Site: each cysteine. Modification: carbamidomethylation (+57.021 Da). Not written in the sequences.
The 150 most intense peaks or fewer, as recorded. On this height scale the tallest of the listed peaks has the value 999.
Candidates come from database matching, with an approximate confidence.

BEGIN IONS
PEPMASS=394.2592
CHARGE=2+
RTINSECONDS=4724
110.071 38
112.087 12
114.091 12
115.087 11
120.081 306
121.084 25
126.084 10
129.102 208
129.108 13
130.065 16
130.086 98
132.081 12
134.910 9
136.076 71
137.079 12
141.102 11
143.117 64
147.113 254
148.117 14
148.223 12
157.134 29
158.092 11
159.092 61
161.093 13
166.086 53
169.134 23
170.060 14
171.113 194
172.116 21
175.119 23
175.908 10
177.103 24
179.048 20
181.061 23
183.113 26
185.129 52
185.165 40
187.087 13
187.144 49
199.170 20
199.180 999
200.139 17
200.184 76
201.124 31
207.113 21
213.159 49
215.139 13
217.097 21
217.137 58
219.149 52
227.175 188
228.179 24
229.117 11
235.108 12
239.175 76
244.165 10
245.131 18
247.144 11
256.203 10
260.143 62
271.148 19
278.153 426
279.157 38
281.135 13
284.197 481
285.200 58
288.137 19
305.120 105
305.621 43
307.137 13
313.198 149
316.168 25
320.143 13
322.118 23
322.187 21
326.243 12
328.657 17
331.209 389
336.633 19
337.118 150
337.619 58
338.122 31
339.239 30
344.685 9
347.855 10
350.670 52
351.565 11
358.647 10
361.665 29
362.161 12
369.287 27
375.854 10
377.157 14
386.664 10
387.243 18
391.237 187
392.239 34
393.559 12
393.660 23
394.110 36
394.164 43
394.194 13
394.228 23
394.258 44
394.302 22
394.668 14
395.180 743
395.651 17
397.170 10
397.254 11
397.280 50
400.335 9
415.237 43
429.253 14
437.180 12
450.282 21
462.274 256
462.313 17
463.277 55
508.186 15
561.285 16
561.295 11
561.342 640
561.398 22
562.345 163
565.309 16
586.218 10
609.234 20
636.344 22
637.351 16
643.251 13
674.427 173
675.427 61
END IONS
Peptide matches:
1. LIVALMK	99%
Mods: none
Molecular formula: C37H70N8O8S
Calculated mass: 786.5037 Da
Share of listed intensity explained: 58%
Neutral mass: 786.504 Da
Annotation:
m/z 147.11: y1
m/z 278.15: y2
m/z 391.24: y3
m/z 462.27: y4
m/z 561.34: y5
m/z 674.43: y6
m/z 227.18: b2
m/z 326.24: b3
m/z 397.28: b4
m/z 129.10: y1-H2O
m/z 130.09: y1-NH3
m/z 260.14: y2-H2O
m/z 199.18: a2
m/z 369.29: a4
m/z 394.26: precursor++
m/z 143.12: internal VA-CO
m/z 157.13: internal AL-CO
m/z 171.11: internal VA
m/z 185.13: internal AL
m/z 185.17: internal IV-CO
m/z 213.16: internal IV
m/z 217.14: internal LM-CO
m/z 245.13: internal LM
m/z 284.20: internal IVA
m/z 316.17: internal ALM
m/z 415.24: internal VALM
m/z 148.12: y1 iso1
m/z 172.12: internal VA iso1
m/z 200.18: a2 iso1
m/z 228.18: b2 iso1
m/z 279.16: y2 iso1
m/z 285.20: internal IVA iso1
m/z 392.24: y3 iso1
m/z 463.28: y4 iso1
m/z 562.35: y5 iso1
m/z 675.43: y6 iso1

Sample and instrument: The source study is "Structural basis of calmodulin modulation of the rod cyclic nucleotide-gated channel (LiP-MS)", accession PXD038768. This one is from Bos taurus. Limited proteolysis coupled to mass spectrometry (LiP-MS) was used to map structural changes in the rod cyclic nucleotide-gated channel when it binds calmodulin, directly in native bovine rod outer segment membranes. Membrane suspensions were incubated with increasing amounts of calmodulin (0-3 ug) and briefly digested with proteinase K (LiP), or mock-treated with water as trypsin-only controls, in quadruplicates. Sample details: material: rod outer segment membranes. Digestion protease: trypsin. Fragment spectra were generated by HCD and measured on Orbitrap Exploris 480.